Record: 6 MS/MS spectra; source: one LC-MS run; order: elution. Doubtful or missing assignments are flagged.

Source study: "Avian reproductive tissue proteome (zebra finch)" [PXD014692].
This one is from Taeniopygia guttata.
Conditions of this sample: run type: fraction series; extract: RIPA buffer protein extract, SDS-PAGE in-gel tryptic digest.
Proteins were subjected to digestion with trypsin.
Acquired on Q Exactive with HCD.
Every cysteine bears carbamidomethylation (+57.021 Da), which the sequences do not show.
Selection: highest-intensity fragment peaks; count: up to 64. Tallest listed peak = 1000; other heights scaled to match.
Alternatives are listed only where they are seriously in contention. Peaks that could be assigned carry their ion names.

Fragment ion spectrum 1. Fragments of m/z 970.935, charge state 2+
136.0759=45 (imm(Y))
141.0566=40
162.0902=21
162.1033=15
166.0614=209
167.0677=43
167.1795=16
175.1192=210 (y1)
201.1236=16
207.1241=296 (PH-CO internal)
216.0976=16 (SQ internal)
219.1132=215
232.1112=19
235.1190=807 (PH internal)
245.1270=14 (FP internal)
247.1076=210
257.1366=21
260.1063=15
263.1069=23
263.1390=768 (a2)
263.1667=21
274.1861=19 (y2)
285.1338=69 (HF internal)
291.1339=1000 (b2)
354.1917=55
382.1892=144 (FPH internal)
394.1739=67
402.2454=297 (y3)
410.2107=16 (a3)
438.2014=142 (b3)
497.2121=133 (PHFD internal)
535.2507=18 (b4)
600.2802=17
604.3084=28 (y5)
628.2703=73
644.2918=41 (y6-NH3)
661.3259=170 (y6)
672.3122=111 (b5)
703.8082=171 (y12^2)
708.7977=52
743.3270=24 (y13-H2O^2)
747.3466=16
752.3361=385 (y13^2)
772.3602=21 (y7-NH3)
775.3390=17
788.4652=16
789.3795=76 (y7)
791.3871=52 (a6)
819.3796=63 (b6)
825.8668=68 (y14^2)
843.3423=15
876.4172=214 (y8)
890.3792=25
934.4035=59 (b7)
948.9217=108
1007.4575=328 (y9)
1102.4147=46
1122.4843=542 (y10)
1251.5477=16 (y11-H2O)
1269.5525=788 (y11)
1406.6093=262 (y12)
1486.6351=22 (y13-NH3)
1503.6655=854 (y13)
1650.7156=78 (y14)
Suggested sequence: (+26)-TYFPHFDMSQGSDQVR (85%)

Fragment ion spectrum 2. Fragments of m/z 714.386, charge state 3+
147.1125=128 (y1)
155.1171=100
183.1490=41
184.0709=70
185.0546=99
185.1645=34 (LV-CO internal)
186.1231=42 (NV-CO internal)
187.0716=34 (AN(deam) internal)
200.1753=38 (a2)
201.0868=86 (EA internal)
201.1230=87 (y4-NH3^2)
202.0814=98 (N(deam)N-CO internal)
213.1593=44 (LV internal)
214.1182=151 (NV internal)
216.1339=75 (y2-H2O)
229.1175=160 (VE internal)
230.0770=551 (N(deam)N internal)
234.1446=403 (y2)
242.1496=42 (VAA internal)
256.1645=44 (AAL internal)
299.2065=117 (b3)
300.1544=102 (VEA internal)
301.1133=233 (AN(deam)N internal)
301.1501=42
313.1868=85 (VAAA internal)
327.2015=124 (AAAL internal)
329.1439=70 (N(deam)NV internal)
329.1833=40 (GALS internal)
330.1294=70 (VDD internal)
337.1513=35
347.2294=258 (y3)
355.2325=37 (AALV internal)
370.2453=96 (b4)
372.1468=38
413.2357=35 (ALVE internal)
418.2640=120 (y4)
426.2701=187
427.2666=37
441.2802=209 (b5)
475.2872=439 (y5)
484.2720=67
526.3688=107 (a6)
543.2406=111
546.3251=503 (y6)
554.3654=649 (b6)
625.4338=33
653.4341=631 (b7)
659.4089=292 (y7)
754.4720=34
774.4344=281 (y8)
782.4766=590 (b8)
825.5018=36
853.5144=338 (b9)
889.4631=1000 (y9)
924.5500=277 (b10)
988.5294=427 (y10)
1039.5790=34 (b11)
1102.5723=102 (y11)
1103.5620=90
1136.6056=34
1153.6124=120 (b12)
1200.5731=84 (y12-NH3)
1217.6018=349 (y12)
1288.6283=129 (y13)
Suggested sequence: KVAAALVEAAN(deam)NVDDLAGALSK (80%); alternatively KVAAALVEAANN(deam)VDDLAGALSK (15%)
The doubt is over which residue is modified.

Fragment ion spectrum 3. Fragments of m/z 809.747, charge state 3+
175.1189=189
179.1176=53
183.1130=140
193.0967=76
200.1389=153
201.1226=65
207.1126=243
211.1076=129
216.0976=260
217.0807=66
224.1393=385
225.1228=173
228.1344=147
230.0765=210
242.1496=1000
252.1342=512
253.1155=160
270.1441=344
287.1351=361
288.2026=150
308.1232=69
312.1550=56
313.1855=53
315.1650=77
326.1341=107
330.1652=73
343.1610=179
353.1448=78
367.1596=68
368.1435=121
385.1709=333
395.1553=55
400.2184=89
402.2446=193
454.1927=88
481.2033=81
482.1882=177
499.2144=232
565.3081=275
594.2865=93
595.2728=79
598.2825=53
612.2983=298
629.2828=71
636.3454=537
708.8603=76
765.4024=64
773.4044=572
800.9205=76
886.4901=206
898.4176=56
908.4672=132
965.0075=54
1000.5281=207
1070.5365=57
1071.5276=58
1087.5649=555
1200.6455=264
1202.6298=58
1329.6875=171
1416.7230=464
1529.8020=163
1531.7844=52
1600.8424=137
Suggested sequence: not identified

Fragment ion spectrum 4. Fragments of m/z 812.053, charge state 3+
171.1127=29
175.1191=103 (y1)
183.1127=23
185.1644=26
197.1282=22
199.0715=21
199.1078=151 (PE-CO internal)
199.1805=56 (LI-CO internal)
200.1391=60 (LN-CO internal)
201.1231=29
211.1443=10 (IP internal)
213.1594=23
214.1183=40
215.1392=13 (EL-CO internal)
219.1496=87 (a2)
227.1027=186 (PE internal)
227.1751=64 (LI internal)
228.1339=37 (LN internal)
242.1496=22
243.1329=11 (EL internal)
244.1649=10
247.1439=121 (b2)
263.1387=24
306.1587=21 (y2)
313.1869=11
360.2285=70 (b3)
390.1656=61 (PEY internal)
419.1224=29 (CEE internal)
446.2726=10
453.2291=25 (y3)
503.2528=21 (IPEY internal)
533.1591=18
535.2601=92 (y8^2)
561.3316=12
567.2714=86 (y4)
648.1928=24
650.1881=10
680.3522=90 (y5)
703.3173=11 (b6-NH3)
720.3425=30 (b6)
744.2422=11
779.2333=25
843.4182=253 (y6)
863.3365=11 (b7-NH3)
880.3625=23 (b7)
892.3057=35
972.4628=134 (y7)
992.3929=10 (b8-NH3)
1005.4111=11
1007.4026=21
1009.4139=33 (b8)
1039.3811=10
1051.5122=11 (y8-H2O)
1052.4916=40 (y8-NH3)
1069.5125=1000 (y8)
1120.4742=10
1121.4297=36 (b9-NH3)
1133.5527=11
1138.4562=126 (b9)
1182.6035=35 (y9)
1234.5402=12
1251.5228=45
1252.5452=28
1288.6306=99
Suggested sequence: VFIMDNCEELIPEYLNFMR via the M+1 peak (99%)

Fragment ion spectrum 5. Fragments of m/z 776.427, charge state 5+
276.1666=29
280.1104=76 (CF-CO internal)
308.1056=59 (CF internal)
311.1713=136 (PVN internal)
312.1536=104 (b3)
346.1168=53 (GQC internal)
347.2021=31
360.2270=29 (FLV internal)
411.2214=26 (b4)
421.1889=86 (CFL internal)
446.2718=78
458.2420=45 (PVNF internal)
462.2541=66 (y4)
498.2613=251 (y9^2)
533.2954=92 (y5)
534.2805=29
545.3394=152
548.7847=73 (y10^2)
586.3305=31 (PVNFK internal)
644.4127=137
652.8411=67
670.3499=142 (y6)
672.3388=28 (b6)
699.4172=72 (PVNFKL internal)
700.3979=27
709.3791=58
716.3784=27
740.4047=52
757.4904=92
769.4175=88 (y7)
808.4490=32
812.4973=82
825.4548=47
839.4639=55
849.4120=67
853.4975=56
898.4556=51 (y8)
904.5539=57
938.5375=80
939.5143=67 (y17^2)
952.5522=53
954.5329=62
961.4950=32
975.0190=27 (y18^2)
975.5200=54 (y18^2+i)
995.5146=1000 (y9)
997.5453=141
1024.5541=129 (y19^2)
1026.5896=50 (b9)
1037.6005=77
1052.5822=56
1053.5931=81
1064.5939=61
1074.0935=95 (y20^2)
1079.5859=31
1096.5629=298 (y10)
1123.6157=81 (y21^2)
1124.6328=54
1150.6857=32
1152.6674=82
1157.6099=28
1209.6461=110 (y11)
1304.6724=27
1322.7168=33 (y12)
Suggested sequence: VDPVNFKLLGQCFLVVVATRNPSLLTPEVHASLDK via the M+1 peak (95%)

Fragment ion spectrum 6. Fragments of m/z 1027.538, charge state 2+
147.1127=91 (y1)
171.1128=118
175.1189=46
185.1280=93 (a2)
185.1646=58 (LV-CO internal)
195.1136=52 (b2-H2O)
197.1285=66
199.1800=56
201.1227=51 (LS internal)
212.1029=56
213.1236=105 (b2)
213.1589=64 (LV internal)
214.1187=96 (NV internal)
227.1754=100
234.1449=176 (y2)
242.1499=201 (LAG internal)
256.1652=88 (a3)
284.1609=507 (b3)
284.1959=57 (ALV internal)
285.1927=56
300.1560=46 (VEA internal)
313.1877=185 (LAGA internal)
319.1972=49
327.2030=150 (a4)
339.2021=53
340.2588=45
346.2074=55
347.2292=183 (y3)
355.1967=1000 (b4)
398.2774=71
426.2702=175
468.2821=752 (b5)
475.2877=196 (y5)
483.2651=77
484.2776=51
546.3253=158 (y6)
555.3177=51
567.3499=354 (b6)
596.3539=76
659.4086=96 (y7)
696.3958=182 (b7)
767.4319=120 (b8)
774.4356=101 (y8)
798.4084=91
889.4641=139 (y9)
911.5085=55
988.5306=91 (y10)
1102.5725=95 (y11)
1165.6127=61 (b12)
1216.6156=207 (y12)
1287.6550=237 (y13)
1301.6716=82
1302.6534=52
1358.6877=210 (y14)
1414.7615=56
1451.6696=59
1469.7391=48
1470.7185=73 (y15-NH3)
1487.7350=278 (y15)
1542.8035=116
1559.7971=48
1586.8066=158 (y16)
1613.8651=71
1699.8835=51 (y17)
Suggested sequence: (ac)-VAAALVEAANNVDDLAGALSK (90%)